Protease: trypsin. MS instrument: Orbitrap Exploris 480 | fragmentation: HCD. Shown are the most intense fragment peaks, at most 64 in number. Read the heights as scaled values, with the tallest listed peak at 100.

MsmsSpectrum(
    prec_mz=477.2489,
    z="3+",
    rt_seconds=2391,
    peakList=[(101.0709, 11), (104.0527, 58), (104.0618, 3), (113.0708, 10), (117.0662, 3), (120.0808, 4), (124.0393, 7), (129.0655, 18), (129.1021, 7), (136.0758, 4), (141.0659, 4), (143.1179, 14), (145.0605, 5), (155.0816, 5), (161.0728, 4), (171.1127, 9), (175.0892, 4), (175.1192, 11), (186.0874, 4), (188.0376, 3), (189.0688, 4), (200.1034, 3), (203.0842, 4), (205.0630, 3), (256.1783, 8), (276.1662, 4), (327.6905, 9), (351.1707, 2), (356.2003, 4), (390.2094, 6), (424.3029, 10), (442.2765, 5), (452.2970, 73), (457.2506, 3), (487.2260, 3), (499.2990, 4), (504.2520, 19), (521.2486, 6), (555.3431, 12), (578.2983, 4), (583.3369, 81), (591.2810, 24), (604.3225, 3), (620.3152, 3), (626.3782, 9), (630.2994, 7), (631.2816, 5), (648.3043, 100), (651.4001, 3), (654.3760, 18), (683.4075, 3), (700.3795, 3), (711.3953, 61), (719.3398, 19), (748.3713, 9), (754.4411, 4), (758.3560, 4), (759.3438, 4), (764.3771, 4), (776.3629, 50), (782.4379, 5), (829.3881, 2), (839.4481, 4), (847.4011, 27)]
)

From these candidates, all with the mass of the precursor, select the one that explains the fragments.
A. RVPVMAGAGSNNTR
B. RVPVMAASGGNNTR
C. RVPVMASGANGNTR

A: RVPVMAGAGSNNTR.

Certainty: confident
Peaks accounted for: y1 +R (175.1192); y2 +T (276.1662); y3 +N (390.2094); y4 +N (504.2520); y5 +S (591.2810); y6 +G (648.3043); y7 +A (719.3398); y8 +G (776.3629); y9 +A (847.4011); b2 +RV (256.1783); b4 +PV (452.2970); b5 +M (583.3369); b6 +A (654.3760); b6++ (327.6905); b7 +G (711.3953); b7++ (356.2003); b8 +A (782.4379); b9 +G (839.4481); y4-NH3 (487.2260); y6-H2O (630.2994); y6-NH3 (631.2816); y7-H2O++ (351.1707); y8-H2O (758.3560); y8-NH3 (759.3438); y9-H2O (829.3881); b2-NH3++ (120.0808); a4 (424.3029); a5 (555.3431); a6 (626.3782); a8 (754.4411); int(AG-CO) (101.0709); int(GS-CO) (117.0662); int(AG) (129.0655); int(GS) (145.0605); int(MA-CO) (175.0892); int(GAG) (186.0874); int(AGA) (200.1034); int(MA) (203.0842); immonium M (104.0527)